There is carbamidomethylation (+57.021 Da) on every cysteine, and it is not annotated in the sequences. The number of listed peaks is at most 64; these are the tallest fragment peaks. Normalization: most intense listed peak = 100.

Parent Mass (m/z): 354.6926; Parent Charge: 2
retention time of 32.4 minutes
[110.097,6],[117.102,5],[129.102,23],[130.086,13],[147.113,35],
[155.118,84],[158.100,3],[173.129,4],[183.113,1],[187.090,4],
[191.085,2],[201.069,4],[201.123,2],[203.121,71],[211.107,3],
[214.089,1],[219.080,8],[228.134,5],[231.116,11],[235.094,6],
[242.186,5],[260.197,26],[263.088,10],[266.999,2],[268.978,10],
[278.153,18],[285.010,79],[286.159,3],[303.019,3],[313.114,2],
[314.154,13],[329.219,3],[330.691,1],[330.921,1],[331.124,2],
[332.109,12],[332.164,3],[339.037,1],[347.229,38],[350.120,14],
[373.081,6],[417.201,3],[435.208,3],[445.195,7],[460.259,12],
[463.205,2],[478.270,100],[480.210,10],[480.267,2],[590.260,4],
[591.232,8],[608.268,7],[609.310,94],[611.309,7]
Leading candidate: VMMSLK
Posterior probability: 99%
Modified residues: none | Formula: C30H57N7O8S2 | Intensity explained: 64% | Bond coverage: 5 of 5 | Residues the ladder does not order: none
Assigned peaks: 129.102 y1-H2O+; 130.086 y1-NH3+; 147.113 y1+; 173.129 SL-CO internal; 183.113 SL-H2O internal; 191.085 MS-CO internal; 201.069 MS-H2O internal; 201.123 SL internal; 203.121 a2+; 219.080 MS internal; 231.116 b2+; 235.094 MM-CO internal; 242.186 y2-H2O+; 260.197 y2+; 263.088 MM internal; 314.154 MSL-H2O internal; 329.219 y3-H2O+; 332.109 MMS-H2O internal; 332.164 MSL internal; 347.229 y3+; 350.120 MMS internal; 460.259 y4-H2O+; 463.205 MMSL internal; 478.270 y4+; 609.310 y5+

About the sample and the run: The sample was sourced from Homo sapiens. Protease: trypsin. The method of fragmentation was HCD.